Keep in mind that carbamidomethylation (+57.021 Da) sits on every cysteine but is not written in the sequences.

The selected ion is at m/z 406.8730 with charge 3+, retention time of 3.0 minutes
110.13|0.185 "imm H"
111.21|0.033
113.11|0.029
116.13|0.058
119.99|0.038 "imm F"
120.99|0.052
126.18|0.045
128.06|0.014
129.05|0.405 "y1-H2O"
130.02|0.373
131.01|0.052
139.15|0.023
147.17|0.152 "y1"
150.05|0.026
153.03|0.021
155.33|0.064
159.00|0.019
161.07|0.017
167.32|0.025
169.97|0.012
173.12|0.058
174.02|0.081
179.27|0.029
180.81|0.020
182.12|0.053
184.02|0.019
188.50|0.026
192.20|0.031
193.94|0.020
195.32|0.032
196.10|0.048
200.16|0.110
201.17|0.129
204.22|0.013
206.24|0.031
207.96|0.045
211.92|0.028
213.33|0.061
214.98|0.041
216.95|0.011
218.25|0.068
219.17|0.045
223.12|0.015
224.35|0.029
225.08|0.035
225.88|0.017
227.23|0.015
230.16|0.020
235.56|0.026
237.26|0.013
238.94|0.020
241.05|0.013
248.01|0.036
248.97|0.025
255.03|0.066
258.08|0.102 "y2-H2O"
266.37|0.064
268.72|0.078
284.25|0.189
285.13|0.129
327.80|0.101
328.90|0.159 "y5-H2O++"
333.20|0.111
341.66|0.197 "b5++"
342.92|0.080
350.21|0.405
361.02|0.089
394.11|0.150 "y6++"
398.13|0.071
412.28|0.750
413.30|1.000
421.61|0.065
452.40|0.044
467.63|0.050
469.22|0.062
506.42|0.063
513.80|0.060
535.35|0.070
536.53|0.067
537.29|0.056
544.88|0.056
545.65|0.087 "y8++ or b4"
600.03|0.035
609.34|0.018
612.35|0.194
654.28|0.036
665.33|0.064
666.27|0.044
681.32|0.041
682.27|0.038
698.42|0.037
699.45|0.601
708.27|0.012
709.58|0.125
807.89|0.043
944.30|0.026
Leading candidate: QRFLHCTEK
Probability correct: 85%
Alternative assignments: anything else (prob. 15%)
Mods: only the fixed ones
Chemical formula: C52H83N17O15S
Theoretical neutral mass: 1217.5975 Da
Precursor error: -0.3 ppm
Explained intensity: 17%
Cleavages seen: 3 of 8

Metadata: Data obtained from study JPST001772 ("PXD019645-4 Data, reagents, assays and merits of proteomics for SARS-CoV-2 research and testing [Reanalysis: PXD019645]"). Digested with trypsin. The measurements were made on Orbitrap Fusion Lumos. Expect fragment mass errors of up to 0.5 m/z.